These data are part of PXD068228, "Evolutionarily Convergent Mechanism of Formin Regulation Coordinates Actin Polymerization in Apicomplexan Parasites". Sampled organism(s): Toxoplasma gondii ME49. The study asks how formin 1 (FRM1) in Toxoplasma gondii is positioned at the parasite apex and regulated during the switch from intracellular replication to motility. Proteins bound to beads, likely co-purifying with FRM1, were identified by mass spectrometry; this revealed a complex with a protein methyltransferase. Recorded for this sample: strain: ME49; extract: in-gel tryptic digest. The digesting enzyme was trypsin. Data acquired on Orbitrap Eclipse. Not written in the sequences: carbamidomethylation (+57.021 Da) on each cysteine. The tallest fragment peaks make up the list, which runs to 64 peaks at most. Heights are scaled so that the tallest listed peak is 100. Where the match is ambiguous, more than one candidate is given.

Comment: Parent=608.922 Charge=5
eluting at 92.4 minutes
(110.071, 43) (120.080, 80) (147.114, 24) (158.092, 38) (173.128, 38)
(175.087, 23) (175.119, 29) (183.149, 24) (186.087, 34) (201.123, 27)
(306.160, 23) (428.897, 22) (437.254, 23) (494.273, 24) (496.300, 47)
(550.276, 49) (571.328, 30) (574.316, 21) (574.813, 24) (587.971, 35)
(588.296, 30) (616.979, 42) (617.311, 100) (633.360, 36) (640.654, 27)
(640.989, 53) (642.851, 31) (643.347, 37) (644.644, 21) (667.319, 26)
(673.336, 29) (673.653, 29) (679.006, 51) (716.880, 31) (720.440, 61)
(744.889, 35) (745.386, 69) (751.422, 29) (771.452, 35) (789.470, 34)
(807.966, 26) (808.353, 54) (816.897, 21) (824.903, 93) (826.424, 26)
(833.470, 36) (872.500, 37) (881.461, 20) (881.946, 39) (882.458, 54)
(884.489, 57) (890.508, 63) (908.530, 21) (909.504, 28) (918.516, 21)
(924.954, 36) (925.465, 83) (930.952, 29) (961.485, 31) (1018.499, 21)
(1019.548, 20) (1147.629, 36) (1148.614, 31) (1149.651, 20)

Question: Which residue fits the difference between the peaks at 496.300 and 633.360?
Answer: Measured gap 137.060 versus residue mass 137.059: a match to histidine (H).

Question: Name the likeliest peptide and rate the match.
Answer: VSLHGLLSTVNASLCGFHGACLLHHALR
Match confidence: 0.99
Could also be: -

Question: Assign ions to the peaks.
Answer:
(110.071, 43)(imm H) (120.080, 80)(imm F) (147.114, 24)(n/a) (158.092, 38)(y1-NH3) (173.128, 38)(internal-SL-CO)
(175.087, 23)(n/a) (175.119, 29)(y1) (183.149, 24)(n/a) (186.087, 34)(internal-NA) (201.123, 27)(internal-SL)
(306.160, 23)(n/a) (428.897, 22)(y11+++) (437.254, 23)(b4) (494.273, 24)(b5) (496.300, 47)(y4)
(550.276, 49)(y14+++) (571.328, 30)(n/a) (574.316, 21)(y10++) (574.813, 24)(y10++ isotope) (587.971, 35)(y15+++)
(588.296, 30)(n/a) (616.979, 42)(y16+++) (617.311, 100)(n/a) (633.360, 36)(y5) (640.654, 27)(y17+++)
(640.989, 53)(y17+++ isotope) (642.851, 31)(y11++) (643.347, 37)(y11++ isotope) (644.644, 21)(n/a) (667.319, 26)(n/a)
(673.336, 29)(n/a) (673.653, 29)(n/a) (679.006, 51)(n/a) (716.880, 31)(n/a) (720.440, 61)(b7)
(744.889, 35)(y13++) (745.386, 69)(y20+++) (751.422, 29)(n/a) (771.452, 35)(n/a) (789.470, 34)(b8-H2O)
(807.966, 26)(n/a) (808.353, 54)(n/a) (816.897, 21)(n/a) (824.903, 93)(y14++) (826.424, 26)(n/a)
(833.470, 36)(n/a) (872.500, 37)(n/a) (881.461, 20)(n/a) (881.946, 39)(n/a) (882.458, 54)(n/a)
(884.489, 57)(n/a) (890.508, 63)(b9-H2O) (908.530, 21)(b9) (909.504, 28)(n/a) (918.516, 21)(n/a)
(924.954, 36)(y16++) (925.465, 83)(n/a) (930.952, 29)(n/a) (961.485, 31)(n/a) (1018.499, 21)(n/a)
(1019.548, 20)(y8) (1147.629, 36)(y10) (1148.614, 31)(n/a) (1149.651, 20)(n/a)

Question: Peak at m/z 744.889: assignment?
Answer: m/z 744.889 is assigned as y13++, that is, the last 13 residues (GFHGACLLHHALR), charge 2+.